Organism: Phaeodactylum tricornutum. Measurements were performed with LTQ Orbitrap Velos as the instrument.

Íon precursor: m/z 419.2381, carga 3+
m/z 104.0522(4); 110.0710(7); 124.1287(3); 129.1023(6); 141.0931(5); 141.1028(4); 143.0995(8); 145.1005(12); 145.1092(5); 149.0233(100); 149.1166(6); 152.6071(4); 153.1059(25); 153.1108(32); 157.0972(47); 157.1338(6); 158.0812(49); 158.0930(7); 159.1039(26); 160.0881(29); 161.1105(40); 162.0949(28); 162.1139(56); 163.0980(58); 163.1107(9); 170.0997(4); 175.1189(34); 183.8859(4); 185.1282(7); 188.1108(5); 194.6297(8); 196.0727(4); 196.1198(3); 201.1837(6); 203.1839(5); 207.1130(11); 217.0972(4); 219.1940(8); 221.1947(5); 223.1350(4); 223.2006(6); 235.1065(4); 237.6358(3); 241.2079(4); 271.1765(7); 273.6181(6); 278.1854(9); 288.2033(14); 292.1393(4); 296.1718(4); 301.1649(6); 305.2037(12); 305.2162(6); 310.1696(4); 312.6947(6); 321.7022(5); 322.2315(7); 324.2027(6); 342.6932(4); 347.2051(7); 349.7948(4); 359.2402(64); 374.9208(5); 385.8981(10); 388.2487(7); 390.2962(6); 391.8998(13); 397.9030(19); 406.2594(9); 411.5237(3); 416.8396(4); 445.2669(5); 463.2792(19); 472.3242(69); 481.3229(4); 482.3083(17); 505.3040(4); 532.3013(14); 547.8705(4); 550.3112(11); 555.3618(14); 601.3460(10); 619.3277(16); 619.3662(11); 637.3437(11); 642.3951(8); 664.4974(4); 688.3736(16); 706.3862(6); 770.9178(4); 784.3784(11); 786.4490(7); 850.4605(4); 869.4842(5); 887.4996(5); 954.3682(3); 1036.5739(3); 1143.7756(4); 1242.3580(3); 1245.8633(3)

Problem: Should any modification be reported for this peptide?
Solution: Yes. To be listed: an iTRAQ 8-plex tag on the N-terminus and oxidation on M5.

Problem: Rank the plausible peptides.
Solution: [+304.2054]-TGSSM[+15.9949]IAIR (99%)

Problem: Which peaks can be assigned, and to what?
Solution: {"175.1189": "y1", "288.2033": "y2", "359.2402": "y3", "472.3242": "y4", "619.3662": "y5", "706.3862": "y6", "406.2594": "b1", "463.2792": "b2", "550.3112": "b3", "637.3437": "b4", "784.3784": "b5", "158.0930": "y1-NH3", "271.1765": "y2-NH3", "555.3618": "y5-CH4SO", "642.3951": "y6-CH4SO", "688.3736": "y6-H2O", "786.4490": "y8-CH4SO", "445.2669": "b2-H2O", "532.3013": "b3-H2O", "619.3277": "b4-H2O", "397.9030": "prec-CH4SO+++", "104.0522": "imm M", "305.2162": "intact tag"}

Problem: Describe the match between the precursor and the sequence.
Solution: The theoretical m/z is 419.2376, which gives an error of +1.3 ppm.

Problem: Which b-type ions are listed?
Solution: b1, b2, b3, b4 and b5.